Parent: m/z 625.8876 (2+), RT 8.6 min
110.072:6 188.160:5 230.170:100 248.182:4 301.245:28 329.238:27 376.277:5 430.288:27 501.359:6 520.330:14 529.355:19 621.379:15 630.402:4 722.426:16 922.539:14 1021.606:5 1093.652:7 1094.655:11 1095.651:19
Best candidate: [TMT6plex]-VTVTTGSK[TMT6plex]
Conf.: 99%
Modifications: a TMT 6/10/11-plex tag on the N-terminus and a TMT 6/10/11-plex tag on K8
Precursor error: -3.3 ppm
Explained intensity: 83%
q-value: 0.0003
Taxon: Danio rerio
Order taken from the database: G6-S7
Peak labels: 230.170 = whole tag, 301.245 = a1, 329.238 = b1, 376.277 = y1, 430.288 = b2, 501.359 = a3, 520.330 = y3, 529.355 = b3, 621.379 = y4, 630.402 = b4, 722.426 = y5, 922.539 = y7

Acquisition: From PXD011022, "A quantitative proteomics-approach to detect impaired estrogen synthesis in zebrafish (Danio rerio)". This sample is of Danio rerio origin. Conditions of this sample: material: liver; time: 21 days exposure. Digestion protease: trypsin. Acquired on Q Exactive.